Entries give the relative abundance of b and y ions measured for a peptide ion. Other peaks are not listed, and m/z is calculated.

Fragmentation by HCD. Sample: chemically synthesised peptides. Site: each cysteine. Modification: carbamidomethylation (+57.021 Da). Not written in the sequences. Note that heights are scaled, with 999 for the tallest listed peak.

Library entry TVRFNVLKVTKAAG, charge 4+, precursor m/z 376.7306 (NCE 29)
830.488[66] "b7" | 787.504[51] "y8" | 717.404[89] "b6" |
674.420[474] "y7" | 618.336[130] "b5" | 579.853[46] "b10^2" |
574.345[32] "y11^2" | 546.325[580] "y6" | 529.329[140] "b9^2" |
504.293[72] "b4" | 500.811[27] "y10^2" | 479.795[185] "b8^2" |
468.289[999] "y13^3" | 453.282[40] "b12^3" | 447.256[571] "y5" |
443.790[94] "y9^2" | 435.266[637] "y12^3" | 394.255[227] "y8^2" |
357.224[151] "b3" | 346.208[221] "y4" | 337.713[287] "y7^2" |
309.672[35] "b5^2" | 273.666[25] "y6^2" | 218.114[47] "y3" |
201.123[241] "b2" | 179.116[41] "b3^2" | 147.076[216] "y2"

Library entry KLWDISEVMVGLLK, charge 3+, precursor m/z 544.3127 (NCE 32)
1258.650[10] "b11" | 1102.560[50] "b9" | 975.554[79] "y9" |
971.520[210] "b8" | 888.522[130] "y8" | 872.451[492] "b7" |
759.480[432] "y7" | 743.409[114] "b6" | 686.371[12] "b12^2" |
660.411[999] "y6" | 656.377[321] "b5" | 544.823[14] "y10^2" |
543.293[366] "b4" | 529.371[762] "y5" | 436.729[12] "b7^2" |
430.302[645] "y4" | 428.266[70] "b3" | 380.243[33] "y7^2" |
373.281[94] "y3" | 372.208[30] "b6^2" | 330.709[66] "y6^2" |
265.189[32] "y5^2" | 260.197[296] "y2" | 242.186[99] "b2" |
187.144[4] "y3^2" | 147.113[267] "y1"

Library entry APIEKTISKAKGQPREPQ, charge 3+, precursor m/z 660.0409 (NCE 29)
1225.665[58] "y11" | 1010.538[170] "y9" | 954.039[81] "y17^2" |
939.501[183] "y8" | 905.513[575] "y16^2" | 867.997[62] "b16^2" |
848.971[999] "y15^2" | 840.483[149] "b8" | 811.406[788] "y7" |
784.449[534] "y14^2" | 754.384[87] "y6" | 720.402[607] "y13^2" |
676.898[153] "b13^2" | 669.878[159] "y12^2" | 640.366[69] "b6" |
626.326[535] "y5" | 613.336[109] "y11^2" | 584.358[288] "b11^2" |
539.319[74] "b5" | 520.311[83] "b10^2" | 505.773[87] "y9^2" |
484.792[87] "b9^2" | 470.254[172] "y8^2" | 411.224[320] "b4" |
282.181[190] "b3" | 244.129[687] "y2" | 169.097[574] "b2" |
147.076[407] "y1"

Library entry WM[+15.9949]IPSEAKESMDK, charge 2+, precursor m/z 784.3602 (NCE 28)
1234.598[288] "y11" | 1121.514[999] "y10" | 1088.508[26] "b9" |
1024.462[35] "y9" | 808.387[75] "y7" | 737.350[24] "y6" |
691.321[76] "y12^2" | 617.803[89] "y11^2" | 609.255[76] "y5" |
561.261[114] "y10^2" | 544.259[25] "b4" | 480.212[34] "y4" |
447.206[299] "b3" | 334.122[969] "b2" | 262.140[33] "y2" |
147.113[41] "y1"